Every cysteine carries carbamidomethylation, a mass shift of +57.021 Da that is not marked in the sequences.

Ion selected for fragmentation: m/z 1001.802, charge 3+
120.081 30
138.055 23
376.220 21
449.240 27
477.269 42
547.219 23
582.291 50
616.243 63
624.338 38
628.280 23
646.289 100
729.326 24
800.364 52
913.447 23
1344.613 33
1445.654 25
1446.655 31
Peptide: M(+15.99)GPSSAVPGDSMQLAITSGNEEGFFTTQK (probable)
Calculated monoisotopic mass: 3002.3638 Da
Matched intensity: 84%
Cleavages seen: 8 of 28
Source protein: Fibulin-1 (FBLN1, A0A5F5PHD4)
Species: Equus caballus
Observed mass: 3002.384 Da
Stretches of unproven order: M1-A6, P8-G9, D10-A15, I16-T17, S18-F24, T27-K29
Matched peaks:
120.08: F immonium
376.22: y3
477.27: y4
547.22: b6
582.29: b7-64
616.24: internal PGDSMQ
624.34: y5
628.28: b7-18
646.29: b7
800.36: b9
1344.61: y12
1445.65: b15
1446.66: b15 13C

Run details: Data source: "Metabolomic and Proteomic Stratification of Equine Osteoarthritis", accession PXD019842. Taxon: Equus caballus. The sample: material: synovial fluid; extract: ProteoMiner depleted. Digestion was done with trypsin. The peptides were measured on Q Exactive.